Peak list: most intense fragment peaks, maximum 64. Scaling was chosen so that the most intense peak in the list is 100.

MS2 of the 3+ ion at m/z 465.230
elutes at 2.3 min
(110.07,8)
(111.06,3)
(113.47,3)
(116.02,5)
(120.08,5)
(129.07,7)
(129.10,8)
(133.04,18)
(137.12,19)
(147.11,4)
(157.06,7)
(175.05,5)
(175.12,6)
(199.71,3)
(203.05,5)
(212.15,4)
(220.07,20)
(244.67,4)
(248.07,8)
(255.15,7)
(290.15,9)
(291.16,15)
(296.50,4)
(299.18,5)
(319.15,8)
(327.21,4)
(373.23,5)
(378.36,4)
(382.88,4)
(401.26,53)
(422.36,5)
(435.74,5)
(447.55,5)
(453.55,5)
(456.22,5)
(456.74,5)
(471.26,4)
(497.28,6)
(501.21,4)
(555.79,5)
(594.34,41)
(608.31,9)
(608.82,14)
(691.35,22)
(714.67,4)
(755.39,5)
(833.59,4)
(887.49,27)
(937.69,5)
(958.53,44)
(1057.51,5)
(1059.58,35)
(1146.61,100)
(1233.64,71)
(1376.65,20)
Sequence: C(cam)SSTAHRPPQPR
P(correct): 0.99
Other contenders: none in contention
Modifications: carbamidomethylation on C1; Calculated monoisotopic mass: 1392.6681 Da; Share of listed intensity explained: 59%; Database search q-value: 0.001
Fragment assignments:
  1146.61 y10
  1233.64 y11
  958.53 y8
  594.34 y5
  1059.58 y9
  887.49 y7
  220.07 a2
  133.04 a1
  608.82 y11-NH3++
  248.07 b2
  110.07 imm(H)
  255.15 y2-NH3
  175.12 y1
  497.28 y4
  435.74 y7-NH3++
  382.88 y10+++
  471.26 y8-NH3++

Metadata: The peptides come from proteins digested with trypsin. Analysis was carried out on Orbitrap Fusion Lumos.